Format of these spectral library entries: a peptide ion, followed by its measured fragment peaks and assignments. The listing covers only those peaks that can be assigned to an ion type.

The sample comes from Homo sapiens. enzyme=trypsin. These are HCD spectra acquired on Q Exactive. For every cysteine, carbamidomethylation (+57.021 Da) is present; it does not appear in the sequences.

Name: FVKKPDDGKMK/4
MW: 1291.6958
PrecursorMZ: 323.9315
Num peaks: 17
101.108 1 immonium K
104.053 10 immonium M
120.081 100 immonium F
129.103 71 y(1)-18
130.087 14 y(1)-17
147.113 11 y(1)
195.114 2 y(3)-17^2+
219.149 14 a(2)
232.139 11 y(4)^2+
278.154 7 y(2)
328.115 2 PDD internal
395.694 2 y(7)^2+
459.739 2 y(8)^2+
463.270 2 y(4)
513.230 4 PDDGK internal
578.295 1 y(5)
790.368 7 y(7)
Confidence in the match: 99%

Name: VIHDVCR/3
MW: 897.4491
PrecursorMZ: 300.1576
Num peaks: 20
72.081 100 immonium V
86.097 30 immonium L/I
88.040 2 immonium D
110.072 37 immonium H
112.088 4 immonium R-17
133.044 2 immonium C(cam)
158.092 6 y(1)-17
175.119 12 y(1)
185.165 2 a(2)
223.155 4 IH-28 internal
251.151 8 IH internal
253.093 7 HD internal
318.123 4 y(2)-17
334.652 2 y(5)-18^2+
335.150 5 y(2)
343.656 34 y(5)^2+
366.179 2 IHD internal
434.219 9 y(3)
549.246 23 y(4)
686.308 2 y(5)
Confidence in the match: 99%

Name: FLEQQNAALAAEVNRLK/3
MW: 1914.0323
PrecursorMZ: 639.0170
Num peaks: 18
147.113 21 y(1)
157.133 5 AL-28 internal
185.128 8 AL internal
201.123 7 EV-28 internal
229.118 6 EV internal
233.165 100 a(2)
243.134 7 LE internal
261.159 23 b(2)
530.345 24 y(4)
629.414 19 y(5)
754.434 5 y(14)-18^2+
758.456 20 y(6)
829.488 41 y(7)
900.527 57 y(8)
1013.616 38 y(9)
1084.651 29 y(10)
1155.693 19 y(11)
1269.738 6 y(12)
Confidence in the match: 99%

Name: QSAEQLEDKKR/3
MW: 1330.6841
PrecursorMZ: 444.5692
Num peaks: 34
101.071 41 a(1)
102.055 87 immonium E
112.087 22 immonium R-17
131.082 20 SA-28 internal
157.109 9 y(1)-18
159.077 15 SA internal
173.092 18 AE-28 internal
175.119 100 y(1)
198.088 15 b(2)-18
199.072 14 b(2)-17
201.087 22 AE internal
207.645 13 y(3)-17^2+
216.158 22 y(3)^2+
240.098 16 EQ-18 internal
258.109 12 EQ internal
269.124 10 b(3)-18
273.672 14 y(4)^2+
303.214 24 y(2)
329.146 8 AEQ internal
329.187 17 y(5)-18^2+
394.736 17 y(6)^2+
398.167 23 b(4)-18
431.309 37 y(3)
438.566 20 precursor-18^3+
449.760 23 y(7)-18^2+
450.254 43 y(7)-17^2+
514.280 30 y(8)-18^2+
523.287 9 y(8)^2+
526.226 41 b(5)-18
546.337 41 y(4)
558.804 12 y(9)^2+
657.369 9 y(5)-18
675.380 47 y(5)
788.463 24 y(6)
Confidence in the match: 99%